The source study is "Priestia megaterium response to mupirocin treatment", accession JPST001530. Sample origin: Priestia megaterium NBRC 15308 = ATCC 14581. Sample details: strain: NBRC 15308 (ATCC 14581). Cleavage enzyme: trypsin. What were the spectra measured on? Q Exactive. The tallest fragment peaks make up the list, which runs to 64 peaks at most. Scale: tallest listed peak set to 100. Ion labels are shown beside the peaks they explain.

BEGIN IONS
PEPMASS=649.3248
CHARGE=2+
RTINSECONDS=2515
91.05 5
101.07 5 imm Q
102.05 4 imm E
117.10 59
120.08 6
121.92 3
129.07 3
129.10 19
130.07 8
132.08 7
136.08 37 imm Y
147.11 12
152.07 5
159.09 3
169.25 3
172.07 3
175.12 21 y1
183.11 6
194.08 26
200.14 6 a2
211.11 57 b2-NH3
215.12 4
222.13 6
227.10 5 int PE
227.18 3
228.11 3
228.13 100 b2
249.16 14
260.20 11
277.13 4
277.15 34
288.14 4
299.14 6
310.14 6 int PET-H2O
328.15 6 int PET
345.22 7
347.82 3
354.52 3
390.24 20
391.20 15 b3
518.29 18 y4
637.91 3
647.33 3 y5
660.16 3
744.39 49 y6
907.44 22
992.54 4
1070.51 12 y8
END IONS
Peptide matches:
1) VQYYPETIER [99%]
Chemical formula: C59H88N14O19; Precursor mass error: +0.0 ppm; Cleavages seen: 6 of 9; Protein's organism: Priestia megaterium; Order not fixed by the main ion series: V1-Q2, T7-E9